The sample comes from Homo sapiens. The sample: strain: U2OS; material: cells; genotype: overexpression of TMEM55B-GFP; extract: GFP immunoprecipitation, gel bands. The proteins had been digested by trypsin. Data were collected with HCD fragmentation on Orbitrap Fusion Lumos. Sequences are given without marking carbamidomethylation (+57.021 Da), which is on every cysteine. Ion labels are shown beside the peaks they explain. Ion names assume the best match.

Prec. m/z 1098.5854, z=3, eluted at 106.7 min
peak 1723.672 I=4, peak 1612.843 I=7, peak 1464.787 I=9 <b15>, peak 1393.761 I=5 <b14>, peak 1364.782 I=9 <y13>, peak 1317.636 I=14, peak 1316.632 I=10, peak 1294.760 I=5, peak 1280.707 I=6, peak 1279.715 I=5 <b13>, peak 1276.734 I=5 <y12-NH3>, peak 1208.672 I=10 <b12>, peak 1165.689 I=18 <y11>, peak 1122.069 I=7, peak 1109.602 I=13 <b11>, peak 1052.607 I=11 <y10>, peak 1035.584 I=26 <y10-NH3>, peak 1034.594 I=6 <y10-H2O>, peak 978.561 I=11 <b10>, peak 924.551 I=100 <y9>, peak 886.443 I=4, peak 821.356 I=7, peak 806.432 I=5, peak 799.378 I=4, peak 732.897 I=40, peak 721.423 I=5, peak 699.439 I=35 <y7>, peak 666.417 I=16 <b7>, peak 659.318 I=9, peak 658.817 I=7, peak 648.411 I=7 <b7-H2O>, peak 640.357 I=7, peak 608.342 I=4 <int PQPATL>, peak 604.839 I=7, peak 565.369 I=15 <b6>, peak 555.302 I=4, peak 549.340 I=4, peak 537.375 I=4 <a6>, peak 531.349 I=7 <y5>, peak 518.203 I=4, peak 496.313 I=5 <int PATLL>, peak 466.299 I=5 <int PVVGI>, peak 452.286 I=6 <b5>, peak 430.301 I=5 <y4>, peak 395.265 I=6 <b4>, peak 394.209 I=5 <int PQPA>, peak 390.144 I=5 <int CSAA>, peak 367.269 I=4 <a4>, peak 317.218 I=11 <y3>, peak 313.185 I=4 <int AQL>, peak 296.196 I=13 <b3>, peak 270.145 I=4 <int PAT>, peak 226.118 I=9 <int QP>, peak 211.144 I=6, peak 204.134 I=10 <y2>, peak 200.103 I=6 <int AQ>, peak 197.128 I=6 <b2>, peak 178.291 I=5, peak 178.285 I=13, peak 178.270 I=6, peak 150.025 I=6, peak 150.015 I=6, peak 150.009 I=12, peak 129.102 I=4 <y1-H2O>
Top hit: VPVVGITPSQMVANAFCSAAQLQPQPATLLGK
Match confidence: 0.95
Mods: only the fixed ones
Chemical formula: C146H241N39O43S2
Theoretical neutral mass: 3292.7312 Da
Precursor error: +1.0 ppm
Backbone bonds with an ion: 21 of 31
Source protein: Numb-like protein (NUMBL, Q9Y6R0)
Location: 505-536
Species: Homo sapiens
Observed mass: 3292.734 Da
Order not shown by the fragments: V1-P2, P8-Q10, F16-A19, A20-Q21, P24-Q25, P26-A27, G31-K32